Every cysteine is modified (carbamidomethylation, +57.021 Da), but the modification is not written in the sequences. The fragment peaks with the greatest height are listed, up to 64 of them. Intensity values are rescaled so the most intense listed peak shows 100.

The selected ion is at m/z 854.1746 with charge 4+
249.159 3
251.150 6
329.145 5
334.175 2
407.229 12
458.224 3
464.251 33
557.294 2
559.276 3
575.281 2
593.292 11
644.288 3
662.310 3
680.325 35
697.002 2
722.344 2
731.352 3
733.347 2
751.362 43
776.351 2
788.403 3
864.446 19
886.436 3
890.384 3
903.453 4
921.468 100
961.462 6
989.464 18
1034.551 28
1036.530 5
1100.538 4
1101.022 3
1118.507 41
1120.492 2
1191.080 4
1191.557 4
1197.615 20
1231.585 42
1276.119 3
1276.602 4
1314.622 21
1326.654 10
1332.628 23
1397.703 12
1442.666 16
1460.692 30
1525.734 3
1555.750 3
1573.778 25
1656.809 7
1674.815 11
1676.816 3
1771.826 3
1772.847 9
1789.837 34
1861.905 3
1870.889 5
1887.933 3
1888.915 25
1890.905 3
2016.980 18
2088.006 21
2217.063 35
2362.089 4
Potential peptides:
1. LHLDHCNVELTQLTDVQAEYLGLASEGPYK (firm, 99%)
Mods: only the fixed ones; Monoisotopic mass: 3412.6609 Da; Precursor error: +2.5 ppm; Intensity explained: 88%; Backbone bonds with an ion: 23 of 29; From protein: Adenosylhomocysteinase (SMACR_03032, A0A8S8ZTV9); Position in protein: 414-443; Residues whose order the peaks leave open: L1-H2, L3-C6, P28-K30
Fragment matches:
b2	251.150
internal-QAE	329.145
internal-YLG	334.175
y3	407.229
internal-QLTD	458.224
y4	464.251
y5-H2O	575.281
y5	593.292
y6-H2O	662.310
y6	680.325
b12-NH3 2+	722.344
y7-H2O	733.347
y7	751.362
b6	776.351
y8	864.446
b7	890.384
y9-H2O	903.453
y9	921.468
a8	961.462
b8	989.464
y10	1034.551
b9	1118.507
y11	1197.615
b10	1231.585
b11-H2O	1314.622
y12	1326.654
b11	1332.628
y13	1397.703
b12	1460.692
b13	1573.778
b14-H2O	1656.809
b14	1674.815
b15-H2O	1771.826
b15	1789.837
b16	1888.915
b17	2016.980
b18	2088.006
b19	2217.063
b20-H2O	2362.089

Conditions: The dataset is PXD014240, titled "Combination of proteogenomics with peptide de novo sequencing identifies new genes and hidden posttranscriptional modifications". The sample derives from Sordaria macrospora. Recorded for this sample: strain: R19027 (wild type); genotype: wild type; genome: PRJNA391581; material: mycelium; time: 7 days; medium: BMM liquid medium; method: trypsin digestion, pH 8. Proteolysis was carried out with trypsin.